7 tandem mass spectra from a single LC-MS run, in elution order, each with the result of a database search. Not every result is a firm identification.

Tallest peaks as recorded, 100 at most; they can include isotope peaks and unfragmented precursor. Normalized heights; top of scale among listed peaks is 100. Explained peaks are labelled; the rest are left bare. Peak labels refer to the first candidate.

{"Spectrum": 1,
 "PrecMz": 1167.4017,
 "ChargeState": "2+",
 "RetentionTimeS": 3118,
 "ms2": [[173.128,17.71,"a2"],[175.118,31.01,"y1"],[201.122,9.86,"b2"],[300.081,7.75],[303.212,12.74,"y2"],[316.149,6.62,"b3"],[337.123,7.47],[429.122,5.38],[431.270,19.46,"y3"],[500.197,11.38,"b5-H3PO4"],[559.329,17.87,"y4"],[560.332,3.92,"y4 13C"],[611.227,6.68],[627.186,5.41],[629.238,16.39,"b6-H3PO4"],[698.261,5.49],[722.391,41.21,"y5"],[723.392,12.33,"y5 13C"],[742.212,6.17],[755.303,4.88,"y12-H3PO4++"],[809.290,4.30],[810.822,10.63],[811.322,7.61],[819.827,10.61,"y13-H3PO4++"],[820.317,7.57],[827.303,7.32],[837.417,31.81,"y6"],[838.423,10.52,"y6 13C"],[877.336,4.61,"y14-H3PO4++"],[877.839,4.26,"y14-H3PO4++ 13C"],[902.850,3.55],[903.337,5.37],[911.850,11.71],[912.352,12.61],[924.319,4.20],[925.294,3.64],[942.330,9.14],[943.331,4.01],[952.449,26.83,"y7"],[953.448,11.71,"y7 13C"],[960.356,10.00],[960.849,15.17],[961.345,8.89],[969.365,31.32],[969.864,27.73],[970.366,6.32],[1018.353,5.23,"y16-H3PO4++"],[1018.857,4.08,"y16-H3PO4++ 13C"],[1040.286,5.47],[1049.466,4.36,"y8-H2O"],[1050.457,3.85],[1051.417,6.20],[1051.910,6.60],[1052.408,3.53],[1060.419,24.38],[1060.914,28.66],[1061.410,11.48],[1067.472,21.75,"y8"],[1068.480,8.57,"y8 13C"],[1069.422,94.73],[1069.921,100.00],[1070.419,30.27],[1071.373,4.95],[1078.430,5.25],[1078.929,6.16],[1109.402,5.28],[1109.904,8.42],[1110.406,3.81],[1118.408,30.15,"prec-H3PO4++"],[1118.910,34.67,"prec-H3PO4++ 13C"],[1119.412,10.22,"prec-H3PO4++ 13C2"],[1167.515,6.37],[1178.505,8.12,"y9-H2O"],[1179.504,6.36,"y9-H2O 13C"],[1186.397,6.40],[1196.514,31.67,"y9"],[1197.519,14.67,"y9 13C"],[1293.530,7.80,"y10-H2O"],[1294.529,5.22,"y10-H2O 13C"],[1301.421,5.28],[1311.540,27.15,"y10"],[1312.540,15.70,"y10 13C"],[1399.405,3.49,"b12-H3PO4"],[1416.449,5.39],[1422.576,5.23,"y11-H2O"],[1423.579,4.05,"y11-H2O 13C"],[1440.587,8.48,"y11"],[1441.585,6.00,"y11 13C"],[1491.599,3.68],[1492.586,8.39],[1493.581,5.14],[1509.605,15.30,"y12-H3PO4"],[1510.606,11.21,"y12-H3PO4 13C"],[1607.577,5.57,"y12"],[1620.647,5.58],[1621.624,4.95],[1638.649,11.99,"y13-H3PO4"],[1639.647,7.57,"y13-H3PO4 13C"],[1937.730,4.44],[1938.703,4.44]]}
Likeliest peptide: SLDS(ph)DES(ph)EDEDDDYQQKR
Assignment confidence: confident
PTMs: phosphorylation on S4 and phosphorylation on S7
Error: -0.2 ppm
Matched intensity: 49%
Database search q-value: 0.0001
Species: Rattus norvegicus
Neutral mass: 2332.789 Da

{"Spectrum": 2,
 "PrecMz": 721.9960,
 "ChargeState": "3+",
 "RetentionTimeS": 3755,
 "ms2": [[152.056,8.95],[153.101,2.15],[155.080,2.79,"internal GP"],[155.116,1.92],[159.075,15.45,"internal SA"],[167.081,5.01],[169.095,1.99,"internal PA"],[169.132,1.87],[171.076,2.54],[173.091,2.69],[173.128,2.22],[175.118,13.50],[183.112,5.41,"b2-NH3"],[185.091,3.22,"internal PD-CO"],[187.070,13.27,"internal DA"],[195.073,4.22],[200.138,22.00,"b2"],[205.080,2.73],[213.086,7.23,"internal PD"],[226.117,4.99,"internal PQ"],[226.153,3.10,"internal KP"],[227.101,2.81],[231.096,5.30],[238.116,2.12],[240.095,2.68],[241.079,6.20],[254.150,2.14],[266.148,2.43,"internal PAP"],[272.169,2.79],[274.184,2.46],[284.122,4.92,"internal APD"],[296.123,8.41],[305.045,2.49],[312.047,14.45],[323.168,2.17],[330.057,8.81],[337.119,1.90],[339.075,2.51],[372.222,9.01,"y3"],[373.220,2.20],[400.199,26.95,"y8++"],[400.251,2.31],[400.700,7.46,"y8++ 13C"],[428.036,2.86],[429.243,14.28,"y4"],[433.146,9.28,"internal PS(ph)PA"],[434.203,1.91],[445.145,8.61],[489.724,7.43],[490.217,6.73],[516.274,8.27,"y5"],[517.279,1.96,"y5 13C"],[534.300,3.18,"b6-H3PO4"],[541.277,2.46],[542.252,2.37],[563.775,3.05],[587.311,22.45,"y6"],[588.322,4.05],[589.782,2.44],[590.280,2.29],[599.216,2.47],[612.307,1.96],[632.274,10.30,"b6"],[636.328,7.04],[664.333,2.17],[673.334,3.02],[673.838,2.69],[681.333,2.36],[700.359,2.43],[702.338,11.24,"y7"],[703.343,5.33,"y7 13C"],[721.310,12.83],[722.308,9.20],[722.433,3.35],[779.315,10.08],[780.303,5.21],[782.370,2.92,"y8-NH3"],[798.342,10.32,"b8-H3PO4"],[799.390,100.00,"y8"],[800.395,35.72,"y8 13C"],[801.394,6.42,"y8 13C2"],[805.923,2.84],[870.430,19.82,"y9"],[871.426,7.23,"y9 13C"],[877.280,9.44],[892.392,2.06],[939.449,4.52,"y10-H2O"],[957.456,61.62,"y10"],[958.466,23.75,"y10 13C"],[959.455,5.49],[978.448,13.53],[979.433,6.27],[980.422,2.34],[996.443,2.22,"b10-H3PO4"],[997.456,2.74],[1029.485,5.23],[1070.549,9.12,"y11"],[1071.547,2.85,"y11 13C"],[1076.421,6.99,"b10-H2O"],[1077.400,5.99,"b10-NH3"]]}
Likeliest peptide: AKPS(ph)PAPS(ph)PTISAPDASGPQK
Assignment confidence: confident
PTMs: phosphorylation on S4 and phosphorylation on S8
Error: +0.5 ppm
Matched intensity: 65%
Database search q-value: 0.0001
Neutral mass: 2162.966 Da

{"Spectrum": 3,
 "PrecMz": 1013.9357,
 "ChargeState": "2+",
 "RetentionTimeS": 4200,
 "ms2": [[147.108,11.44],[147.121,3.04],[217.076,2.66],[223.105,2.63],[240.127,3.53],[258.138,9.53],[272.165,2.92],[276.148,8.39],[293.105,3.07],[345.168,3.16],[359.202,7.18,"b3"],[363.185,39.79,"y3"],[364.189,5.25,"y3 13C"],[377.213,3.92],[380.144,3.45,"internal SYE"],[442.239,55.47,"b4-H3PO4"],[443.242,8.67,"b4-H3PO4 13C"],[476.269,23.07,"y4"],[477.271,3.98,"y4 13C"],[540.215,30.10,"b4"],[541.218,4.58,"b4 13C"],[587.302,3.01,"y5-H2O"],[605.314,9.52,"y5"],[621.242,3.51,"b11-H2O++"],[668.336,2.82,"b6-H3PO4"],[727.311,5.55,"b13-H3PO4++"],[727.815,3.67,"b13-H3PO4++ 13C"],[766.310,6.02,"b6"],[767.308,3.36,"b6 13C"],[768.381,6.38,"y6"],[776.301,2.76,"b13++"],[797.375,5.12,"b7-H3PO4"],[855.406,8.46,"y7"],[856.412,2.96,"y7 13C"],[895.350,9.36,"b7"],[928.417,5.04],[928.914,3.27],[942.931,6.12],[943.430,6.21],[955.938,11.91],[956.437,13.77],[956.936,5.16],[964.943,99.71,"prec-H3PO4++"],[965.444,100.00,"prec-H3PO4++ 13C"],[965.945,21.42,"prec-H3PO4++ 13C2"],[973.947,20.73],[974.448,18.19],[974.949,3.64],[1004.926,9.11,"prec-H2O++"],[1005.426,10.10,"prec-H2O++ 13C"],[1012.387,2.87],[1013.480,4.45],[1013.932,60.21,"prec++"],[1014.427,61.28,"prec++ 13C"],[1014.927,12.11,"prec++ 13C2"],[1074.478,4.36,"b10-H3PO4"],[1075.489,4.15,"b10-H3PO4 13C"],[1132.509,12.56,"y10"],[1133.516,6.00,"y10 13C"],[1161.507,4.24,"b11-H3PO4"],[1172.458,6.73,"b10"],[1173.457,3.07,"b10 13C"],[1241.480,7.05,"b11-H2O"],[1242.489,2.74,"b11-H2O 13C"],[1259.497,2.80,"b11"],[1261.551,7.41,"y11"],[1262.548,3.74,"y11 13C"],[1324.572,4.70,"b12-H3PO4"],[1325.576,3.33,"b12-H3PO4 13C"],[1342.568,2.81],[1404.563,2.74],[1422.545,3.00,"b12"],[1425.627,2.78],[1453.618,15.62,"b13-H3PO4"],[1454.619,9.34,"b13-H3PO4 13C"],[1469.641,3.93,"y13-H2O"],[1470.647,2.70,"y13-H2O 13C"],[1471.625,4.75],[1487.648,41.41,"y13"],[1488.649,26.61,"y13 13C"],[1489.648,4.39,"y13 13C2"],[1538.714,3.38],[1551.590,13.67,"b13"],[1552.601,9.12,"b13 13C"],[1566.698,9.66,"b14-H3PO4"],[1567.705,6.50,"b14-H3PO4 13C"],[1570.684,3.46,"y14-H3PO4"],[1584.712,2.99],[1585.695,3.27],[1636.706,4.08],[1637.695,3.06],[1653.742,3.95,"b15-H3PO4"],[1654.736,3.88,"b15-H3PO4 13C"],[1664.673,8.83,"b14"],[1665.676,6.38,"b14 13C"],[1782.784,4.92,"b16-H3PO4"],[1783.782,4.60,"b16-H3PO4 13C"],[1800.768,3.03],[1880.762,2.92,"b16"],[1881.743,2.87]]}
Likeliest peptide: TTRT(ph)PEEGGYSYEISEK
Assignment confidence: confident
PTMs: phosphorylation on T4
Error: +0.0 ppm
Matched intensity: 82%
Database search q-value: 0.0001
Species: Rattus norvegicus
Neutral mass: 2025.857 Da

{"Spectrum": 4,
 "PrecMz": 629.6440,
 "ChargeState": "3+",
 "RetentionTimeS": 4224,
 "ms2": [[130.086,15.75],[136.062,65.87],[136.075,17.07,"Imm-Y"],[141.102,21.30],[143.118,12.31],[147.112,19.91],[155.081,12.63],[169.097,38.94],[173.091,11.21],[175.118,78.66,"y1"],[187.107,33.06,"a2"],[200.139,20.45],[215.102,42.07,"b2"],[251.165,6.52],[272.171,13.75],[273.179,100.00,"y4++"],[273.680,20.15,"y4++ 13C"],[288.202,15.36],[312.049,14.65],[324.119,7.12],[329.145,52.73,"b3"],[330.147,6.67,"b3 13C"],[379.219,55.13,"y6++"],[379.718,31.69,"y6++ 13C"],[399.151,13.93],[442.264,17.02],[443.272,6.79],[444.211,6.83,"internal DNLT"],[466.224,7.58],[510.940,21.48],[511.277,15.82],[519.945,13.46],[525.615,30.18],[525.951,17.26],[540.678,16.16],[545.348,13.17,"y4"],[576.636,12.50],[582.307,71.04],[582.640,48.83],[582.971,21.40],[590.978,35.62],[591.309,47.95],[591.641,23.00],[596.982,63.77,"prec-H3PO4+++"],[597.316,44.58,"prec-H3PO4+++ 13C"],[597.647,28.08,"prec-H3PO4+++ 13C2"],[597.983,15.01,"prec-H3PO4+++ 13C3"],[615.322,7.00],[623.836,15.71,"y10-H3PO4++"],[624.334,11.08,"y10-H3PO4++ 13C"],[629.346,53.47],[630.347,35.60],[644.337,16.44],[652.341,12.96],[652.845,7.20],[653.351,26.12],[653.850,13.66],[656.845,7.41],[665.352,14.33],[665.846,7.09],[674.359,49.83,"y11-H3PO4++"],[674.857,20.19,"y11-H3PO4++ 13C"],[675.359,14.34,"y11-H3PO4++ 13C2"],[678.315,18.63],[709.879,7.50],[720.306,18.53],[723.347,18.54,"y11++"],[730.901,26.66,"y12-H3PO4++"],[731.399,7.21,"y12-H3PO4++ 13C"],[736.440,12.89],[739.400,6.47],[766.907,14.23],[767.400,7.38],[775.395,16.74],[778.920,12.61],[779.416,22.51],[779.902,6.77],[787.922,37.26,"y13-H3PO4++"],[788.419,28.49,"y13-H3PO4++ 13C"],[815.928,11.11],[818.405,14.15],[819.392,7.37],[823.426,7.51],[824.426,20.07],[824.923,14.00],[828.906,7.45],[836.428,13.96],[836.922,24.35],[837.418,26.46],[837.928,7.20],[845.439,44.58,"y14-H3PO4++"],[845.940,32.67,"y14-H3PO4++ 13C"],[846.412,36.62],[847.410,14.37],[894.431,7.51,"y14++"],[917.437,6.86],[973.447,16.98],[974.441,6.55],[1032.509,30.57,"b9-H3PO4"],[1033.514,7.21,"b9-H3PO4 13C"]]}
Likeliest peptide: VDNLTYRTS(ph)PDTLRR
Assignment confidence: fairly confident
Close rivals: VDNLTYRT(ph)SPDTLRR, doubtful
PTMs: phosphorylation on S9
Error: +2.9 ppm
Matched intensity: 43%
Neutral mass: 1885.910 Da

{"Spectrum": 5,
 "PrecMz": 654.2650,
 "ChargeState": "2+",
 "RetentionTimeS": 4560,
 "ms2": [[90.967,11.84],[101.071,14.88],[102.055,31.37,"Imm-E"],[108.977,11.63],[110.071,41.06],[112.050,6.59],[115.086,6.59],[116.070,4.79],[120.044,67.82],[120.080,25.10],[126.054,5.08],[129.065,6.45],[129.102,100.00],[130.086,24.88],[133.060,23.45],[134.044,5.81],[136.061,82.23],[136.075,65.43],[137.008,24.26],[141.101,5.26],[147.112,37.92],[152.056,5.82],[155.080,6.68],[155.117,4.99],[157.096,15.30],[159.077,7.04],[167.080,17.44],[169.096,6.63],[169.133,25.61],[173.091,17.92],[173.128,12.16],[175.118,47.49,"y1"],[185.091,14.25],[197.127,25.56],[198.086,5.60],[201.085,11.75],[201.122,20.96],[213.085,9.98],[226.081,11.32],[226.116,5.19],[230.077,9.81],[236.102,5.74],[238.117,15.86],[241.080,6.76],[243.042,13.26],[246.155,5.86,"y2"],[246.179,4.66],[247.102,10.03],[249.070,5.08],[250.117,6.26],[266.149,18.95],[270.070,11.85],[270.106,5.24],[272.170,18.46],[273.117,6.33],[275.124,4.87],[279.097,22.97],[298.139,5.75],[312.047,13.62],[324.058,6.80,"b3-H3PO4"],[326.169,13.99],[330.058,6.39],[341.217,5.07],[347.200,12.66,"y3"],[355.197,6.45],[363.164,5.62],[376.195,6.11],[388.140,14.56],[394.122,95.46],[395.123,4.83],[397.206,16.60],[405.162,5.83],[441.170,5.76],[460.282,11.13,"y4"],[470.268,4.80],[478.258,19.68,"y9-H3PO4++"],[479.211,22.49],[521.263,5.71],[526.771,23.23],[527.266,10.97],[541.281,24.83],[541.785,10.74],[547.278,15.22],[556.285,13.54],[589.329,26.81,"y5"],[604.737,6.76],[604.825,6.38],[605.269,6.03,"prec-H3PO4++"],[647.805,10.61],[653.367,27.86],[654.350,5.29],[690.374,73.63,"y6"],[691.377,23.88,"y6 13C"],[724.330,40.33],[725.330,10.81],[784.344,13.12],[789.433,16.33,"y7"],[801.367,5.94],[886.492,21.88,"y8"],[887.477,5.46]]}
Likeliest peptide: SS(ph)S(ph)PVTELTAR
Assignment confidence: tentative
Close rivals: S(ph)SS(ph)PVTELTAR, doubtful
Species: Rattus norvegicus
Neutral mass: 1306.515 Da

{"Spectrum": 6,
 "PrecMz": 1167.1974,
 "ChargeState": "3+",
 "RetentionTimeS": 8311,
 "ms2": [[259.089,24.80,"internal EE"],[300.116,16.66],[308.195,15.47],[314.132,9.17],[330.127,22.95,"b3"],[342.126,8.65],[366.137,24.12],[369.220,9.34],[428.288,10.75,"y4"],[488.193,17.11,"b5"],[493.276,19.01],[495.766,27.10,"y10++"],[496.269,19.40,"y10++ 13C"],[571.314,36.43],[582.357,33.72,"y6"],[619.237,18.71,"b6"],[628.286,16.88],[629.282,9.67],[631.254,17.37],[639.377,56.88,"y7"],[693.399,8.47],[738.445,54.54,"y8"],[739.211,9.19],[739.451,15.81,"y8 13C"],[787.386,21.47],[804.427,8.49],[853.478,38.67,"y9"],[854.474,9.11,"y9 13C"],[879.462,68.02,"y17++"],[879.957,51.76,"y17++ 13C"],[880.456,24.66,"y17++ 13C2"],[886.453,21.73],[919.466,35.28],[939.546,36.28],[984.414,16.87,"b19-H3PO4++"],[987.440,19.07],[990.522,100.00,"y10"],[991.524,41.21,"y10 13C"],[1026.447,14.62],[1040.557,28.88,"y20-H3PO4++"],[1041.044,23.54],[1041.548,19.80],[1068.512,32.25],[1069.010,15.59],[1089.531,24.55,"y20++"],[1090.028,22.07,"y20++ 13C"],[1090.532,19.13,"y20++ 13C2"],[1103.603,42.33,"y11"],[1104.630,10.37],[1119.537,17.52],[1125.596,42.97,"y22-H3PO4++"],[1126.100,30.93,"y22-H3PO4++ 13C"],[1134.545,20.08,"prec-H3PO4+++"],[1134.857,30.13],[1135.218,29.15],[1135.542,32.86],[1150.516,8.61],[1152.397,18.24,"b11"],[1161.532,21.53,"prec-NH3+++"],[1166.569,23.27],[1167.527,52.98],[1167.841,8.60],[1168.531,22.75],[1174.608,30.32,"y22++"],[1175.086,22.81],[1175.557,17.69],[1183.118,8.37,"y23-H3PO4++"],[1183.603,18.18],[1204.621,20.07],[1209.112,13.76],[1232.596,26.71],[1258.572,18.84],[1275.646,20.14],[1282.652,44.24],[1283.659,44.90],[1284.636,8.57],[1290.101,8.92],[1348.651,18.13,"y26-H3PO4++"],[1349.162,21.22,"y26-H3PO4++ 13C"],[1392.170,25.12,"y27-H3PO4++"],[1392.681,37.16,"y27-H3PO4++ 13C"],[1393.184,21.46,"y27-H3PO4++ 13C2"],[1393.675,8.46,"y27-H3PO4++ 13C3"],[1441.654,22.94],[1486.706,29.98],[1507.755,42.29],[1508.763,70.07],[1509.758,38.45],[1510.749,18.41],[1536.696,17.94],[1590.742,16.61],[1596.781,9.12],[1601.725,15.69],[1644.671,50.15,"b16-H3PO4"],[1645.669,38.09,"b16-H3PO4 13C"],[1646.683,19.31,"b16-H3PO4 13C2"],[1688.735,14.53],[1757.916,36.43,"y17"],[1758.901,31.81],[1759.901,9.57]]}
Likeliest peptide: AEETGMSSEDDGLPRS(ph)PPEMSLLHDVGPGPAIK
Assignment confidence: confident
PTMs: phosphorylation on S16
Error: +0.6 ppm
Matched intensity: 49%
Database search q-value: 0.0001
Species: Rattus norvegicus
Neutral mass: 3498.570 Da

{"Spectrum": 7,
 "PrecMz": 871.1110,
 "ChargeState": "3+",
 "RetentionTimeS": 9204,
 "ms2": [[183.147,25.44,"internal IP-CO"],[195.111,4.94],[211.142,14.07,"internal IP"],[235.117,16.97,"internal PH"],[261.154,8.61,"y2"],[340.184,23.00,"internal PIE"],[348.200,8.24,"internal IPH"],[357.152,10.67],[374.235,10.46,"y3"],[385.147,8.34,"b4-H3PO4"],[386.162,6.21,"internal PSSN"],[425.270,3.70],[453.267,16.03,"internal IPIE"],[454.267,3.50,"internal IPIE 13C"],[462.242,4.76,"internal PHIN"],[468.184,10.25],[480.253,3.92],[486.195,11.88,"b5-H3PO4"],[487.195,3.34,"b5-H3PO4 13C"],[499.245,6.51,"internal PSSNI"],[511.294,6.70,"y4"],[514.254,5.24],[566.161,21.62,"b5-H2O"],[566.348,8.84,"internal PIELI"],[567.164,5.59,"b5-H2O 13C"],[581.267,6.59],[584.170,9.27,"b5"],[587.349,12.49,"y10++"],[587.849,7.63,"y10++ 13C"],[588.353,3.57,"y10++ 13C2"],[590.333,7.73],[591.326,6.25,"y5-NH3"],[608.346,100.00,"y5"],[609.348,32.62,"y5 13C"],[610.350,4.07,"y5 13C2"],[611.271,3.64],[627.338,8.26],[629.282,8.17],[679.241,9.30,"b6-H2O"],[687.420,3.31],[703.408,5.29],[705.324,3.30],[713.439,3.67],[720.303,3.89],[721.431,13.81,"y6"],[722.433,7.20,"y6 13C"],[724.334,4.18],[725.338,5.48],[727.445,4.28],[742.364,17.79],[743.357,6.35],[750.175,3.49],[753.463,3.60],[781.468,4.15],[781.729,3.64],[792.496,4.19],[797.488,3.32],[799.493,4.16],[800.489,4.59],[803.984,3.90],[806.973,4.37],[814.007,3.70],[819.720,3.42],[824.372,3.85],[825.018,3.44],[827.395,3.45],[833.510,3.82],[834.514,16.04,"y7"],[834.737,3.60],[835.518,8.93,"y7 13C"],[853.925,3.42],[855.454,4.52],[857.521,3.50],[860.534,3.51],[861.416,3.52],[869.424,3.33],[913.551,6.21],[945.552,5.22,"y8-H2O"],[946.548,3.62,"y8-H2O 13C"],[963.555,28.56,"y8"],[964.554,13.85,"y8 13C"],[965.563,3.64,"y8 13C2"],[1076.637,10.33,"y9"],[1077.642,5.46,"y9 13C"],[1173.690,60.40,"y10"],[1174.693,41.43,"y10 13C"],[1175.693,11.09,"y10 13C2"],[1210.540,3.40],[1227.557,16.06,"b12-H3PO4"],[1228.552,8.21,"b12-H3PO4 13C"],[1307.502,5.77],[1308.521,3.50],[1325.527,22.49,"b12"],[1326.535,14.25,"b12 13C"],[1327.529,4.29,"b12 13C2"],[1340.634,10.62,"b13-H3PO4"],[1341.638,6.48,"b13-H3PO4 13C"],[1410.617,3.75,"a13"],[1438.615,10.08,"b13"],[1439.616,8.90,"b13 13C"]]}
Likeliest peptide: (pyro)-QGS(ph)FTIDKPSSNIPIELIPHINK
Assignment confidence: fairly confident
Close rivals: (pyro)-QGSFT(ph)IDKPSSNIPIELIPHINK, doubtful
PTMs: cyclisation to pyroglutamate on the N-terminus and phosphorylation on S3
Error: +0.7 ppm
Matched intensity: 76%
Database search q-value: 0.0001
Neutral mass: 2610.311 Da

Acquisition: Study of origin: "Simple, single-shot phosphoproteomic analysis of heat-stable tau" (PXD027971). Organisms in this study: Macaca mulatta and Rattus norvegicus. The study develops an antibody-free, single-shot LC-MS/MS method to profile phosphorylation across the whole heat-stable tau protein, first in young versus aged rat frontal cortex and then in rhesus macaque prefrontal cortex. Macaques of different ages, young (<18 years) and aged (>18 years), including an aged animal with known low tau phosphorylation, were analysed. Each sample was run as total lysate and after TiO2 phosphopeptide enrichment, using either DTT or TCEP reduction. Proteins were digested with trypsin. Data acquired on Q Exactive.